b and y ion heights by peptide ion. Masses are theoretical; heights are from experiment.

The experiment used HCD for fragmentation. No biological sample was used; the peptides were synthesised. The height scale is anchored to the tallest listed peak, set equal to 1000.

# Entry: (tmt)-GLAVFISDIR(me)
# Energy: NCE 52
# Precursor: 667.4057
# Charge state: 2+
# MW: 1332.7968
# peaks
Mz:189.135; relInt:820; annotation:y1
Mz:287.192; relInt:490; annotation:b1
Mz:302.219; relInt:1000; annotation:y2
Mz:400.276; relInt:560; annotation:b2
Mz:417.246; relInt:30; annotation:y3
Mz:471.313; relInt:840; annotation:b3
Mz:570.381; relInt:460; annotation:b4
Mz:717.450; relInt:150; annotation:b5
Mz:830.534; relInt:10; annotation:b6

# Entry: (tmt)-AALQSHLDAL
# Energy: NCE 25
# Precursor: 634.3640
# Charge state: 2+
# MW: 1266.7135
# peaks
Mz:203.139; relInt:10; annotation:y2
Mz:301.207; relInt:10; annotation:b1
Mz:419.243; relInt:440; annotation:b6(2+)
Mz:431.250; relInt:20; annotation:y4
Mz:475.785; relInt:410; annotation:b7(2+)
Mz:485.328; relInt:20; annotation:b3
Mz:533.298; relInt:950; annotation:b8(2+)
Mz:568.309; relInt:80; annotation:y5
Mz:568.817; relInt:1000; annotation:b9(2+)
Mz:613.387; relInt:70; annotation:b4
Mz:655.341; relInt:30; annotation:y6
Mz:700.419; relInt:90; annotation:b5
Mz:837.478; relInt:60; annotation:b6

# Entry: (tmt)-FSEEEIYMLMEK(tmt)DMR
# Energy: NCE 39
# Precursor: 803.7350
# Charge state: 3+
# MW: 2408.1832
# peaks
Mz:175.119; relInt:250; annotation:y1
Mz:306.159; relInt:1000; annotation:y2
Mz:377.239; relInt:120; annotation:b1
Mz:389.726; relInt:20; annotation:y4(2+)
Mz:421.186; relInt:30; annotation:y3
Mz:454.247; relInt:20; annotation:y5(2+)
Mz:464.271; relInt:50; annotation:b2
Mz:519.767; relInt:20; annotation:y6(2+)
Mz:576.309; relInt:30; annotation:y7(2+)
Mz:593.313; relInt:70; annotation:b3
Mz:641.830; relInt:40; annotation:y8(2+)
Mz:722.356; relInt:120; annotation:b4
Mz:723.361; relInt:70; annotation:y9(2+)
Mz:778.444; relInt:40; annotation:y4
Mz:779.903; relInt:30; annotation:y10(2+)
Mz:844.425; relInt:20; annotation:y11(2+)
Mz:851.398; relInt:380; annotation:b5
Mz:907.487; relInt:40; annotation:y5
Mz:908.946; relInt:20; annotation:y12(2+)
Mz:964.482; relInt:190; annotation:b6
Mz:995.009; relInt:20; annotation:b12(2+)
Mz:1016.983; relInt:50; annotation:y14(2+)
Mz:1038.527; relInt:60; annotation:y6
Mz:1052.523; relInt:240; annotation:b13(2+)
Mz:1118.043; relInt:20; annotation:b14(2+)
Mz:1127.546; relInt:250; annotation:b7
Mz:1151.611; relInt:60; annotation:y7
Mz:1258.586; relInt:50; annotation:b8
Mz:1282.652; relInt:50; annotation:y8
Mz:1445.715; relInt:40; annotation:y9

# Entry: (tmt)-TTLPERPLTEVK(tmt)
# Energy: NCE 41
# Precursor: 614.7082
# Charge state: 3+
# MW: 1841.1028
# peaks
Mz:331.218; relInt:240; annotation:b1
Mz:376.276; relInt:510; annotation:y1
Mz:432.266; relInt:520; annotation:b2
Mz:458.289; relInt:50; annotation:y6(2+)
Mz:464.277; relInt:290; annotation:b6(2+)
Mz:475.344; relInt:450; annotation:y2
Mz:536.340; relInt:170; annotation:y7(2+)
Mz:545.350; relInt:1000; annotation:b3
Mz:569.345; relInt:20; annotation:b8(2+)
Mz:604.387; relInt:260; annotation:y3
Mz:619.869; relInt:20; annotation:b9(2+)
Mz:642.402; relInt:10; annotation:b4
Mz:649.388; relInt:250; annotation:y9(2+)
Mz:684.390; relInt:200; annotation:b10(2+)
Mz:705.434; relInt:440; annotation:y4
Mz:705.930; relInt:110; annotation:y10(2+)
Mz:733.924; relInt:60; annotation:b11(2+)
Mz:756.453; relInt:220; annotation:y11(2+)
Mz:771.445; relInt:200; annotation:b5
Mz:818.518; relInt:140; annotation:y5
Mz:915.571; relInt:530; annotation:y6
Mz:927.546; relInt:10; annotation:b6
Mz:1297.768; relInt:60; annotation:y9
Mz:1367.773; relInt:10; annotation:b10

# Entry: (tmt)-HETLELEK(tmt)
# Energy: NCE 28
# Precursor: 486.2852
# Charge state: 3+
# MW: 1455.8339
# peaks
Mz:248.639; relInt:30; annotation:b2(2+)
Mz:253.163; relInt:20; annotation:y2(2+)
Mz:299.163; relInt:340; annotation:b3(2+)
Mz:309.705; relInt:100; annotation:y3(2+)
Mz:355.705; relInt:200; annotation:b4(2+)
Mz:367.229; relInt:70; annotation:b1
Mz:376.276; relInt:670; annotation:y1
Mz:420.227; relInt:700; annotation:b5(2+)
Mz:476.769; relInt:100; annotation:b6(2+)
Mz:496.272; relInt:140; annotation:b2
Mz:505.318; relInt:1000; annotation:y2
Mz:541.290; relInt:40; annotation:b7(2+)
Mz:597.319; relInt:860; annotation:b3
Mz:618.402; relInt:600; annotation:y3
Mz:710.403; relInt:200; annotation:b4
Mz:747.445; relInt:260; annotation:y4
Mz:839.446; relInt:380; annotation:b5
Mz:860.529; relInt:30; annotation:y5

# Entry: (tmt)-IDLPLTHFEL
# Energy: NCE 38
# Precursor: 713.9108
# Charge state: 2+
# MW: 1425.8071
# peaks
Mz:261.145; relInt:20; annotation:y2
Mz:343.254; relInt:120; annotation:b1
Mz:408.213; relInt:30; annotation:y3
Mz:458.281; relInt:780; annotation:b2
Mz:510.308; relInt:500; annotation:b7(2+)
Mz:545.272; relInt:150; annotation:y4
Mz:571.365; relInt:1000; annotation:b3
Mz:583.842; relInt:160; annotation:b8(2+)
Mz:646.320; relInt:40; annotation:y5
Mz:648.363; relInt:180; annotation:b9(2+)
Mz:668.418; relInt:190; annotation:b4
Mz:781.502; relInt:590; annotation:b5
Mz:856.456; relInt:30; annotation:y7
Mz:882.550; relInt:970; annotation:b6
Mz:969.540; relInt:20; annotation:y8
Mz:1019.609; relInt:40; annotation:b7

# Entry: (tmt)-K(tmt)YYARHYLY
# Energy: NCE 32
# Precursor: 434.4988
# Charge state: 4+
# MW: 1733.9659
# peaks
Mz:182.081; relInt:450; annotation:y1
Mz:294.218; relInt:60; annotation:b1(2+)
Mz:295.165; relInt:50; annotation:y2
Mz:375.749; relInt:40; annotation:b2(2+)
Mz:380.903; relInt:290; annotation:b5(3+)
Mz:426.589; relInt:1000; annotation:b6(3+)
Mz:457.281; relInt:50; annotation:b3(2+)
Mz:480.943; relInt:930; annotation:b7(3+)
Mz:492.800; relInt:100; annotation:b4(2+)
Mz:518.638; relInt:230; annotation:b8(3+)
Mz:570.850; relInt:740; annotation:b5(2+)
Mz:639.380; relInt:200; annotation:b6(2+)
Mz:720.911; relInt:140; annotation:b7(2+)
Mz:984.592; relInt:30; annotation:b4

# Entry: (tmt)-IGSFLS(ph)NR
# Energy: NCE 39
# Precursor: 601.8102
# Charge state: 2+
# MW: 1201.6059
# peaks
Mz:175.119; relInt:1000; annotation:y1
Mz:289.162; relInt:260; annotation:y2
Mz:343.254; relInt:720; annotation:b1
Mz:400.276; relInt:290; annotation:b2
Mz:487.308; relInt:510; annotation:b3
Mz:634.376; relInt:670; annotation:b4
Mz:747.460; relInt:190; annotation:b5

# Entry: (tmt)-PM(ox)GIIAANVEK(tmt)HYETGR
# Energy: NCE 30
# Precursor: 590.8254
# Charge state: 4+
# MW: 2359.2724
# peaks
Mz:175.119; relInt:143; annotation:y1
Mz:381.680; relInt:71; annotation:y6(2+)
Mz:462.231; relInt:71; annotation:y4
Mz:474.258; relInt:71; annotation:b2
Mz:487.926; relInt:143; annotation:y10(3+)
Mz:511.605; relInt:214; annotation:y11(3+)
Mz:531.280; relInt:357; annotation:b3
Mz:535.284; relInt:286; annotation:y12(3+)
Mz:560.309; relInt:214; annotation:y7(2+)
Mz:572.979; relInt:143; annotation:y13(3+)
Mz:579.336; relInt:143; annotation:b12(3+)
Mz:624.830; relInt:428; annotation:y8(2+)
Mz:644.364; relInt:714; annotation:b4
Mz:674.365; relInt:286; annotation:y9(2+)
Mz:731.386; relInt:643; annotation:y10(2+)
Mz:757.448; relInt:357; annotation:b5
Mz:762.353; relInt:143; annotation:y6
Mz:766.905; relInt:714; annotation:y11(2+)
Mz:802.423; relInt:1000; annotation:y12(2+)
Mz:828.485; relInt:214; annotation:b6
Mz:858.965; relInt:357; annotation:y13(2+)
Mz:899.522; relInt:71; annotation:b7
Mz:1013.565; relInt:71; annotation:b8

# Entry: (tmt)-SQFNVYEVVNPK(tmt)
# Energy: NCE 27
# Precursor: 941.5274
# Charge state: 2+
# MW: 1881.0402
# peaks
Mz:317.202; relInt:70; annotation:b1
Mz:376.276; relInt:70; annotation:y1
Mz:445.261; relInt:120; annotation:b2
Mz:473.328; relInt:1000; annotation:y2
Mz:587.371; relInt:450; annotation:y3
Mz:592.329; relInt:90; annotation:b3
Mz:686.440; relInt:180; annotation:y4
Mz:706.372; relInt:130; annotation:b4
Mz:785.508; relInt:140; annotation:y5
Mz:805.441; relInt:260; annotation:b5
Mz:914.551; relInt:110; annotation:y6
Mz:968.504; relInt:140; annotation:b6
Mz:1077.614; relInt:190; annotation:y7
Mz:1097.547; relInt:170; annotation:b7
Mz:1176.683; relInt:40; annotation:y8
Mz:1196.615; relInt:170; annotation:b8
Mz:1290.725; relInt:60; annotation:y9
Mz:1295.683; relInt:230; annotation:b9
Mz:1409.726; relInt:270; annotation:b10
Mz:1437.794; relInt:20; annotation:y10

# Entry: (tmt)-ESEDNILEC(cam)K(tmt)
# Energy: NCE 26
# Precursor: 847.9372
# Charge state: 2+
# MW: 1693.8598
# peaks
Mz:359.213; relInt:380; annotation:b1
Mz:376.276; relInt:190; annotation:y1
Mz:446.245; relInt:130; annotation:b2
Mz:536.306; relInt:600; annotation:y2
Mz:575.287; relInt:220; annotation:b3
Mz:665.349; relInt:410; annotation:y3
Mz:690.314; relInt:1000; annotation:b4
Mz:778.433; relInt:510; annotation:y4
Mz:804.357; relInt:290; annotation:b5
Mz:891.517; relInt:160; annotation:y5
Mz:917.441; relInt:430; annotation:b6
Mz:1005.560; relInt:860; annotation:y6
Mz:1030.525; relInt:290; annotation:b7
Mz:1120.587; relInt:210; annotation:y7
Mz:1159.568; relInt:440; annotation:b8
Mz:1249.630; relInt:90; annotation:y8
Mz:1319.599; relInt:130; annotation:b9
Mz:1336.662; relInt:280; annotation:y9

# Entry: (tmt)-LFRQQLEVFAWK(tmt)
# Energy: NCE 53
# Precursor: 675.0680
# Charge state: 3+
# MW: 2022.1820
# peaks
Mz:323.716; relInt:130; annotation:b3(2+)
Mz:343.254; relInt:1000; annotation:b1
Mz:376.276; relInt:760; annotation:y1
Mz:387.745; relInt:90; annotation:b4(2+)
Mz:451.774; relInt:140; annotation:b5(2+)
Mz:490.323; relInt:340; annotation:b2
Mz:562.355; relInt:330; annotation:y2
Mz:572.837; relInt:290; annotation:b7(2+)
Mz:622.372; relInt:40; annotation:b8(2+)
Mz:633.392; relInt:190; annotation:y3
Mz:646.424; relInt:210; annotation:b3
Mz:774.482; relInt:100; annotation:b4
Mz:780.461; relInt:40; annotation:y4
Mz:902.541; relInt:40; annotation:b5
Mz:1015.625; relInt:40; annotation:b6
Mz:1144.668; relInt:100; annotation:b7

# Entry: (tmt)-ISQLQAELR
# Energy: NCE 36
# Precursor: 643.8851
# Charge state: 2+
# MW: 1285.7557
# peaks
Mz:175.119; relInt:760; annotation:y1
Mz:288.203; relInt:1000; annotation:y2
Mz:343.254; relInt:370; annotation:b1
Mz:430.286; relInt:170; annotation:b2
Mz:488.283; relInt:50; annotation:y4
Mz:558.345; relInt:550; annotation:b3
Mz:616.341; relInt:120; annotation:y5
Mz:671.429; relInt:540; annotation:b4
Mz:729.425; relInt:140; annotation:y6
Mz:799.488; relInt:480; annotation:b5
Mz:857.484; relInt:90; annotation:y7
Mz:870.525; relInt:280; annotation:b6
Mz:944.516; relInt:630; annotation:y8
Mz:999.567; relInt:580; annotation:b7
Mz:1112.651; relInt:160; annotation:b8

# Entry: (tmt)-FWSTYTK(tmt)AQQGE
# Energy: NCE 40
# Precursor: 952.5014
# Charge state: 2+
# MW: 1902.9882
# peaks
Mz:148.060; relInt:30; annotation:y1
Mz:205.082; relInt:30; annotation:y2
Mz:333.140; relInt:20; annotation:y3
Mz:377.239; relInt:1000; annotation:b1
Mz:563.318; relInt:340; annotation:b2
Mz:650.350; relInt:300; annotation:b3
Mz:686.887; relInt:140; annotation:b7(2+)
Mz:722.405; relInt:70; annotation:b8(2+)
Mz:751.398; relInt:250; annotation:b4
Mz:786.435; relInt:50; annotation:b9(2+)
Mz:850.464; relInt:10; annotation:b10(2+)
Mz:889.494; relInt:100; annotation:y6
Mz:914.461; relInt:150; annotation:b5
Mz:990.542; relInt:80; annotation:y7
Mz:1015.509; relInt:110; annotation:b6
Mz:1153.605; relInt:40; annotation:y8
Mz:1254.653; relInt:20; annotation:y9
Mz:1341.685; relInt:30; annotation:y10
Mz:1527.764; relInt:10; annotation:y11